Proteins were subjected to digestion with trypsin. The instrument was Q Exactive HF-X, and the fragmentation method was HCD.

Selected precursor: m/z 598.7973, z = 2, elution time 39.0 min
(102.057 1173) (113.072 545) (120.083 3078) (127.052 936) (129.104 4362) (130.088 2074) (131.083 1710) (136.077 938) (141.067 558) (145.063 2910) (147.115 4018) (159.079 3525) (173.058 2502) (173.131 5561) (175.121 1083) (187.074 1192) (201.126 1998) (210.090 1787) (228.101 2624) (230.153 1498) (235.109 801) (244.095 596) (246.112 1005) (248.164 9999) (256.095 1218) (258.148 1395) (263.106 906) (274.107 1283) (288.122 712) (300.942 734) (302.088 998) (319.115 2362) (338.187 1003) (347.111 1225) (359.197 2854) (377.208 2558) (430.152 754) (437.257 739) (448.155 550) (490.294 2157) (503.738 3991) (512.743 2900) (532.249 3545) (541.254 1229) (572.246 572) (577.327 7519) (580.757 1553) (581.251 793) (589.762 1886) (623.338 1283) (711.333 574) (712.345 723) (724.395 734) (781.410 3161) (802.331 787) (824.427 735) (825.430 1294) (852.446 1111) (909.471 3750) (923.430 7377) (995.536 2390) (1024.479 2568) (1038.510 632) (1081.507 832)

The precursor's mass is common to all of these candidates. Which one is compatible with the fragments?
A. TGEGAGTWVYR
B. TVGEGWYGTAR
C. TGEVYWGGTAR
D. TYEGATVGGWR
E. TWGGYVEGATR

A; TGEGAGTWVYR. Matched b and y ion counts: 10 for A, 3 for B, 5 for C, 2 for D and 1 for E.

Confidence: 99%
Fragment matches:
y1 175.12
y2 338.19
y3 437.26
y4 623.34
y6 781.41
y7 852.45
y8 909.47
y9 1038.51
b2 159.08
b3 288.12
b2-H2O 141.07
a2 131.08
Imm-E 102.06
Imm-Y 136.08